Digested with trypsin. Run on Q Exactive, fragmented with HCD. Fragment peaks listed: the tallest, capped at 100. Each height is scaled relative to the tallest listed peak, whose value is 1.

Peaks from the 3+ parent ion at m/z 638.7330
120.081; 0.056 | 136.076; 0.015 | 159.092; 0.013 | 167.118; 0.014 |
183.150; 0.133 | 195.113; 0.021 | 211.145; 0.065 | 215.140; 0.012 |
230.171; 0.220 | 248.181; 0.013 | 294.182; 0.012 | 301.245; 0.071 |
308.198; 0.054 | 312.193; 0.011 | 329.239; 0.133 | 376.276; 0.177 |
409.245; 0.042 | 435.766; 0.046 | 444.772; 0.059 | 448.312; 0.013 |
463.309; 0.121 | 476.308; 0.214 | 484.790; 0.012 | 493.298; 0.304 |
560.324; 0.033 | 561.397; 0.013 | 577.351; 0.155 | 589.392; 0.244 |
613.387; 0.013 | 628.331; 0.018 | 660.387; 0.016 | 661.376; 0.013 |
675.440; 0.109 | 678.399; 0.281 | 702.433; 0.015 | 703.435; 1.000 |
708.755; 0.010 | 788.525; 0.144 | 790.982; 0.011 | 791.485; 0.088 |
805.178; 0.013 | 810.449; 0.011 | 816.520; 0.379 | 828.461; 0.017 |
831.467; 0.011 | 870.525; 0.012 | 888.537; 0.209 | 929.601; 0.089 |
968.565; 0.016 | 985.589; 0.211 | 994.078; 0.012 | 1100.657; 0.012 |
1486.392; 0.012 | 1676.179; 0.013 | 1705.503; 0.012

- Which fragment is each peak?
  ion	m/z
y1 +K(tmt)	376.28
y2 +S	463.31
y3 +N	577.35
y4 +T	678.40
y5 +L	791.49
y6 +P	888.54
y6^2	444.77
y7 +P	985.59
y7^2	493.30
b1 +(tmt)-V	329.24
b2 +F	476.31
b3 +L	589.39
b4 +N	703.44
b5 +I	816.52
b6 +L	929.60
y3-17	560.32
y4-18	660.39
y4-17	661.38
y6-18	870.53
y6-18^2	435.77
y7-17	968.57
y7-17^2	484.79
a1	301.25
a2	448.31
a3	561.40
a4	675.44
a5	788.53
int. PP-28	167.12
int. LP-28	183.15
int. PP	195.11
int. LP	211.15
int. LT	215.14
int. PLT-18	294.18
int. LPP	308.20
int. PLT	312.19
int. PPLT	409.25
imm F	120.08
whole tag	230.17

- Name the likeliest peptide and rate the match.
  {"(tmt)-VFLNILPPLTNSK(tmt)": "very strong"}

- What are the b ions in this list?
  b1, b2, b3, b4, b5 and b6.

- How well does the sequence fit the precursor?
  We calculate m/z 638.7325, so the error is +0.8 ppm.